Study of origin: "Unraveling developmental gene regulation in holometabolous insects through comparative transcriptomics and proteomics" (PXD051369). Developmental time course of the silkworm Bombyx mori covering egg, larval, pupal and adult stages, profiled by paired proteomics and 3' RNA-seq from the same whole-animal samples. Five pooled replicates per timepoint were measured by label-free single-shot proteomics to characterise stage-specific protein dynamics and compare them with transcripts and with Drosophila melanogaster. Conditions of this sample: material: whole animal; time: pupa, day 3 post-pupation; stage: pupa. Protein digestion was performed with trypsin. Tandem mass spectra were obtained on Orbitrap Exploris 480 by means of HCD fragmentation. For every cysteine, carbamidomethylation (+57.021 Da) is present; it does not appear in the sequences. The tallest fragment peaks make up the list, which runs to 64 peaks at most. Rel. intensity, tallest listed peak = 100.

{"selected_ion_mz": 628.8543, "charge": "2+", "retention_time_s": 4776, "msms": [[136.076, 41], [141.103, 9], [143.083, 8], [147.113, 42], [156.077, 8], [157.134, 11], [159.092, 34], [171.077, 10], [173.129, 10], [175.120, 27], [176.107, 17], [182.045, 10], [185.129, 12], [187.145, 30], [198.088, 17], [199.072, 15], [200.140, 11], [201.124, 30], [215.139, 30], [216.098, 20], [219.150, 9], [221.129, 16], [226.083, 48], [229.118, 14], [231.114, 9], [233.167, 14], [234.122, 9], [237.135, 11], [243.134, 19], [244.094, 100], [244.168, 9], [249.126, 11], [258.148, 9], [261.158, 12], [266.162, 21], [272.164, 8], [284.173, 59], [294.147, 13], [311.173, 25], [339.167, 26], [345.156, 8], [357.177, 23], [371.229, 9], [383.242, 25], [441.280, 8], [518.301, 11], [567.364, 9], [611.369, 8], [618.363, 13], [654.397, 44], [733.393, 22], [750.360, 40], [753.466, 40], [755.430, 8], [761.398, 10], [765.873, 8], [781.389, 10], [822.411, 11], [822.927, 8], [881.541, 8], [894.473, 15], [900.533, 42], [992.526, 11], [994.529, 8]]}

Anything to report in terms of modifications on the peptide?
Nope.

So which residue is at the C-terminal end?
K (lysine).

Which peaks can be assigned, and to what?
244.094 (b2) | 284.173 (y2) | 226.083 (b2-H2O) | 654.397 (y6) | 147.113 (y1) | 900.533 (y8) | 753.466 (y7) | 339.167 (b3-H2O) | 383.242 (y3) | 357.177 (b3) | 266.162 (y2-H2O) | 216.098 (a2) | 567.364 (y5) | 371.229 (int. VSAI) | 272.164 (int. SAI)

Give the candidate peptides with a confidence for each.
* ENIFVSAIVHK | firm, 99%

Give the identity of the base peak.
m/z 244.094, ion b2, the first 2 residues (EN), charge 1+.

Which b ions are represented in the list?
b2 and b3.

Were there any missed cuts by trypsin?
There are none.

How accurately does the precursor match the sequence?
The expected m/z is 628.8535, making the error +1.3 ppm.